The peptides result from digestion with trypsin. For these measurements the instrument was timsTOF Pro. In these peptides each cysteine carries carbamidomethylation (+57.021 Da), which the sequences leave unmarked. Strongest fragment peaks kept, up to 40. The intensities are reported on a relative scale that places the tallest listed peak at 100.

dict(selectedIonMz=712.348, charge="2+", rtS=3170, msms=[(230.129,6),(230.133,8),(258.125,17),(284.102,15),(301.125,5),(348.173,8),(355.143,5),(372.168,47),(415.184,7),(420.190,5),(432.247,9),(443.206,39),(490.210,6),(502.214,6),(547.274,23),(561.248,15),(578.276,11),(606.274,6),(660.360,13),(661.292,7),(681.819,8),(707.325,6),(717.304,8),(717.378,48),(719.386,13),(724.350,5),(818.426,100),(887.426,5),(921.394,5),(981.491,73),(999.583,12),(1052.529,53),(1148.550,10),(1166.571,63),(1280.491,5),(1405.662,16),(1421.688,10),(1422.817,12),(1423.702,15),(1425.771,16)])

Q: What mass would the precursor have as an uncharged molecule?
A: The calculation (m/z − 1.00728) × 2 returns 1422.681 Da.

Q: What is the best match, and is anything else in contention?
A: AWNAYTGLDDAVK (0.99)

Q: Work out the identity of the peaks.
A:
818.426 y8
981.491 y9
1166.571 y11
1052.529 y10
717.378 y7
372.168 b3
443.206 b4
547.274 y5
258.125 b2
660.360 y6
578.276 a5
432.247 y4
415.184 int(LDDA)
230.129 a2
606.274 b5
355.143 b3-NH3